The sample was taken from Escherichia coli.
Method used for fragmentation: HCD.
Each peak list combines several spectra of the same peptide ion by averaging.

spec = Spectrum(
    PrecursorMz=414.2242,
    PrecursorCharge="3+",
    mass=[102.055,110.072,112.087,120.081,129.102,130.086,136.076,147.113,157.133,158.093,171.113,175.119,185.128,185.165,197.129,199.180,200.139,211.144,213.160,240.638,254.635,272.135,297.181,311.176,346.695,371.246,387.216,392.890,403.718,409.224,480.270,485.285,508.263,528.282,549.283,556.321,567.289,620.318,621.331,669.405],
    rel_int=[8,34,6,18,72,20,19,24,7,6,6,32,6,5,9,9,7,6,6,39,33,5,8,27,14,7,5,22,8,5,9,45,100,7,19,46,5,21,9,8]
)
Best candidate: DRVHLANIM[Oxidation]R (prob. 99%)
Monoisotopic mass: 1239.6506 Da
Taxon: Escherichia coli
Annotated peaks:
ion	m/z
imm H	110.072
imm R-NH3	112.087
int(LA-CO)	157.133
y1-NH3	158.093
y1	175.119
int(LA)	185.128
b4++	254.635
b2	272.135
b5++	311.176
b6++	346.695
y3-CH4SO	371.246
parent-CH4SO+++	392.890
b7++	403.718
a4	480.270
y4-CH4SO	485.285
b4	508.263
y4	549.283
y5-CH4SO	556.321
y5	620.318
y5 isotope	621.331
y6-CH4SO	669.405